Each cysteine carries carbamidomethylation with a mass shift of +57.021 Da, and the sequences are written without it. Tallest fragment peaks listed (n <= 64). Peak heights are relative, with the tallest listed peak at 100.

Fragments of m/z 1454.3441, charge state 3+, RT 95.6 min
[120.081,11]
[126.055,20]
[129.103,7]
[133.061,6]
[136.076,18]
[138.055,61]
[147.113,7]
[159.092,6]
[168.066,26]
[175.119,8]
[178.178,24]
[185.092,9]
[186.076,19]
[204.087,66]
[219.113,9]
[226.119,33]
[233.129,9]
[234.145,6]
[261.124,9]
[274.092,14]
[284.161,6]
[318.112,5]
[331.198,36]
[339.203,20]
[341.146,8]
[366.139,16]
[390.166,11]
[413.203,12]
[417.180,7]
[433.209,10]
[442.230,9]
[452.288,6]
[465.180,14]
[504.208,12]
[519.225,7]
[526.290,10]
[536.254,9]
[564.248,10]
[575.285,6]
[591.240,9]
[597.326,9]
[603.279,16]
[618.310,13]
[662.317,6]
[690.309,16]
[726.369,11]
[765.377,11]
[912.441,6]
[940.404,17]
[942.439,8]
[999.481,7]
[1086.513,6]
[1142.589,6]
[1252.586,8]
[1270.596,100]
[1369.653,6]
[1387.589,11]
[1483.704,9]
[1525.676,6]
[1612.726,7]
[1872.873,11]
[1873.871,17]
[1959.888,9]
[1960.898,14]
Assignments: 147.11: y1 | 234.15: y2 | 331.20: y3 | 618.31: y6 | 765.38: y7 | 912.44: y8 | 999.48: y9 | 1086.51: y10 | 1270.60: y12 | 1369.65: y13 | 1483.70: y14 | 1872.87: y17 | 1959.89: y18 | 219.11: b2 | 465.18: b4 | 564.25: b5 | 129.10: y1-H2O | 442.23: y4-H2O | 1252.59: y12-H2O | 536.25: a5 | 284.16: PVS internal | 318.11: AMD internal | 339.20: PQI internal | 341.15: DPQ internal | 390.17: PYE internal | 413.20: PVSE internal | 417.18: AMDV internal | 452.29: PQII internal | 504.21: PYEN internal | 526.29: PVSEL internal | 597.33: PVSELA internal | 603.28: PYENV internal | 120.08: immonium F | 136.08: immonium Y | 1873.87: y17 isotope | 1960.90: y18 isotope
Rank 1: FAMDVPVSELAETDENSDPQIISPYENVPSSSFFSAEPSK (fairly high)
Mods: none; Chemical formula: C192H286N44O70S; Precursor error: +4.9 ppm; Explained intensity: 52%; Bond coverage: 16 of 39; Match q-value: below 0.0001; From protein: Ankyrin-2 (Ank2, Q8C8R3); Position in protein: 2861-2900; Observed mass: 4360.010 Da; Residues the ladder does not order: F1-A2, M3-D4, P6-I22, P24-E26, P29-S30, S35-E37

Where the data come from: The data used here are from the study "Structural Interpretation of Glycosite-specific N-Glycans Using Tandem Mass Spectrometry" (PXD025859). The sample: organism: Mus musculus; material: brain; treatment: untreated; extract: MAX glycopeptide enrichment. The digestion used trypsin. The peptide ions were fragmented by HCD; the mass spectrometer was Orbitrap Fusion Lumos.